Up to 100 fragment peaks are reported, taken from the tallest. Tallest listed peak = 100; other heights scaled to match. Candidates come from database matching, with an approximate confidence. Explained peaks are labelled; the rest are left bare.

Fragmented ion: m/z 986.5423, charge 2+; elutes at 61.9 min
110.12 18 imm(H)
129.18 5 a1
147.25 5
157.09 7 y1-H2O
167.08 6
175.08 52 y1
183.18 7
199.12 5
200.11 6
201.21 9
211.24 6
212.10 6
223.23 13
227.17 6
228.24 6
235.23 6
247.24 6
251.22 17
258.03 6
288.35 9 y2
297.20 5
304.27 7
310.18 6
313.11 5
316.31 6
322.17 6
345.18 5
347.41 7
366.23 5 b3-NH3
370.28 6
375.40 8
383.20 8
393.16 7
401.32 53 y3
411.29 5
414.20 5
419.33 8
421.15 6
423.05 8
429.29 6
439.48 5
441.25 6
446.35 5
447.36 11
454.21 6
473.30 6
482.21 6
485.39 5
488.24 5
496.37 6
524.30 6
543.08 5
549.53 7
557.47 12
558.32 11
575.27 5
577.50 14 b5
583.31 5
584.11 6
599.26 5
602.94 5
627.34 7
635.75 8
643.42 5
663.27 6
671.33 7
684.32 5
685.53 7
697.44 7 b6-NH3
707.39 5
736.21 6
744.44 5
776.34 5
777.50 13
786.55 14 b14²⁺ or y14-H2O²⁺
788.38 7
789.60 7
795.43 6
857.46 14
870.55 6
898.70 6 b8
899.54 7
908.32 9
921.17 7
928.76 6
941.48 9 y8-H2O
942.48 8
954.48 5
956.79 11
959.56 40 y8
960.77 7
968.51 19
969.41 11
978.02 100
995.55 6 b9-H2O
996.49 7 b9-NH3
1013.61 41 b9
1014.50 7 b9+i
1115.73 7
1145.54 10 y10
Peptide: RLIGHHIADEQVSDILR (almost certain, 99%)
Modified residues: none; Molecular formula: C85H142N28O26; Precursor error: +2.6 ppm; Backbone bonds with an ion: 7 of 16; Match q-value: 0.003; Termini: one end was not made by the enzyme; Order taken from the database: R1-H5, H6-I7, E10-D14

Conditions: Organism: Salmonella phage SPN3US. Sample details: material: cells; medium: M9CA medium with glucose. Proteolytic enzyme: trypsin. Analysis was carried out on Orbitrap Fusion Lumos. Low-resolution MS/MS; allow 0.5 m/z on fragment masses.